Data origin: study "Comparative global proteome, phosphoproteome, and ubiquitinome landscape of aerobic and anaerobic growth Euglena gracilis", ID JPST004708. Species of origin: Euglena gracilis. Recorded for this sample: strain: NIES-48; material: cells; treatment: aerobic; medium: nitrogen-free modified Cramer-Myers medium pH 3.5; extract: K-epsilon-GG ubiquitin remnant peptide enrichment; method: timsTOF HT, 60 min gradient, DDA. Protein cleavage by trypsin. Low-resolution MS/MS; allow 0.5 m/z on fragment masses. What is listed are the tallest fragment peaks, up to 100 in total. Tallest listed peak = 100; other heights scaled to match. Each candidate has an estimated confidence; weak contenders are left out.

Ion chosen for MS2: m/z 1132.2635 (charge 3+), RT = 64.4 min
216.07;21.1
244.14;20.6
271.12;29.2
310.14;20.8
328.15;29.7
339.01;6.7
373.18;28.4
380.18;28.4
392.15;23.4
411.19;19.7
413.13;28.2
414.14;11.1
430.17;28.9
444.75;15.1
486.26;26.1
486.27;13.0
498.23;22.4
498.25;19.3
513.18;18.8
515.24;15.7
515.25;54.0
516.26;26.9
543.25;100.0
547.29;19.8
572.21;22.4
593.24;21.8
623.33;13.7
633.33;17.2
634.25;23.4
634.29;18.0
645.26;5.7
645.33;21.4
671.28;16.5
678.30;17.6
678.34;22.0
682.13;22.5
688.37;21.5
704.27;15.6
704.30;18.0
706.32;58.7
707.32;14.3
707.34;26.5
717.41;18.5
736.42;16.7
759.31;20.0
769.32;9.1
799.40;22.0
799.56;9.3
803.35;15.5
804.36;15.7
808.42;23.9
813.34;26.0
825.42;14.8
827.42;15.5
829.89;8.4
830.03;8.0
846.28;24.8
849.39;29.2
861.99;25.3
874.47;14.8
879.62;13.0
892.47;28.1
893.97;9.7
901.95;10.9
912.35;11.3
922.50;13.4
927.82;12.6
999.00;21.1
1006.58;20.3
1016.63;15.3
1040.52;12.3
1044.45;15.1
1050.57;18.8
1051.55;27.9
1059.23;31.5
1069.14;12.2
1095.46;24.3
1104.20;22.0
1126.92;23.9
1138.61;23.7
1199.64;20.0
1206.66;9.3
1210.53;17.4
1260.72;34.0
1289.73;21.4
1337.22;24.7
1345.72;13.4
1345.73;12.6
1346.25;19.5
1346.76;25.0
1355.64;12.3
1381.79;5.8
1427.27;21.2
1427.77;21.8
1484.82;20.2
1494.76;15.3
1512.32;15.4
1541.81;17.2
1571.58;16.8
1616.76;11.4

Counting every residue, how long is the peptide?
30 residues in total.

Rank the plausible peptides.
TNVDLYNGSMFLLFIATLALFAGWLHLEPK, 0.99

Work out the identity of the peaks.
216.07 (b2) | 244.14 (y2) | 373.18 (y3) | 413.13 (b4-17) | 414.14 (b4-17 isotope) | 430.17 (b4) | 486.26 (y4) | 515.25 (a5) | 543.25 (b5) | 623.33 (y5) | 678.30 (a6 or b12^2+) | 706.32 (b6) | 707.32 (b6 isotope) | 736.42 (y6) | 803.35 (b7-17) | 849.39 (a8) | 922.50 (y7) | 1050.57 (y9) | 1095.46 (b10) | 1199.64 (b22-18^2+) | 1345.72 (y24^2+) | 1355.64 (b12) | 1381.79 (y12) | 1494.76 (y13)

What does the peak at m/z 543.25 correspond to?
That peak, m/z 543.25, is b5: the first 5 residues (TNVDL), charge 1+.

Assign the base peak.
m/z 543.25 is assigned as b5, that is, the first 5 residues (TNVDL), charge 1+.